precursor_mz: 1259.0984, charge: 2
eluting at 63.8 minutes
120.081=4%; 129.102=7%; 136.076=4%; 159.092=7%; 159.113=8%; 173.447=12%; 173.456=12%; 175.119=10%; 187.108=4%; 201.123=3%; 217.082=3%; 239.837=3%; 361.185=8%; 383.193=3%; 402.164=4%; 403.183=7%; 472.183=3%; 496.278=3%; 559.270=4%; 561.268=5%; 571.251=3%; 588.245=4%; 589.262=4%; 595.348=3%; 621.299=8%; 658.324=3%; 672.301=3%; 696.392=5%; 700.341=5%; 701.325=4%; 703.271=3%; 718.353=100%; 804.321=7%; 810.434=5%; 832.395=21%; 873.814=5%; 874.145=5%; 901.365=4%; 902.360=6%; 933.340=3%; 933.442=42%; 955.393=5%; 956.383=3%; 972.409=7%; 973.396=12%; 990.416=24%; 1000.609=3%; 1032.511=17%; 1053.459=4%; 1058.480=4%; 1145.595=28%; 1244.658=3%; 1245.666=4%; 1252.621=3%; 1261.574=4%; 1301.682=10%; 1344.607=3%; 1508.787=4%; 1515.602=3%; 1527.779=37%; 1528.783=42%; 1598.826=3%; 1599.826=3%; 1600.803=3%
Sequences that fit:
1) SVTDWTDNAPEGVLVTNPPYGER - 99%
Elemental formula: C110H165N29O39 | Precursor mass error: +0.1 ppm | Bonds covered: 15 of 22 | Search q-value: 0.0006 | Precursor neutral mass: 2516.182 Da | Residues the ladder does not order: S1-V2, T3-D4, T6-N8, P10-E11, P19-Y20, G21-E22
Annotated peaks: 718.353 y6, 1528.783 y14 iso1, 933.442 y8, 1527.779 y14, 1145.595 y10, 990.416 b9, 832.395 y7, 1032.511 y9, 973.396 b9-NH3, 175.119 y1, 1301.682 y12, 159.113 a2, 621.299 y5, 361.185 y3, 403.183 b4, 159.092 immonium W, 972.409 b9-H2O, 902.360 b8-NH3, 561.268 a5, 700.341 y6-H2O, 136.076 immonium Y, 701.325 y6-NH3, 589.262 b5, 1245.666 y11 iso1, 402.164 internal-TDNA, 901.365 b8-H2O, 187.108 b2, 496.278 internal-PEGVL, 571.251 b5-H2O, 595.348 internal-PEGVLV, 672.301 b6-H2O, 1599.826 y15 iso1, 201.123 internal-VT, 217.082 internal-TD, 1244.658 y11, 1598.826 y15, 383.193 internal-PEGV

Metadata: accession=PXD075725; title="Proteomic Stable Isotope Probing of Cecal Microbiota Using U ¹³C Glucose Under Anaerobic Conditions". Recorded for this sample: organism: mouse cecal microbiota; treatment: 100% U-13C glucose labelling; medium: deoxygenated M9 medium with 0.3 g/L sodium thioglycolate; setting: anaerobic incubation. Digestion: trypsin. The instrument in this experiment was Orbitrap Fusion Lumos; ions were fragmented by HCD.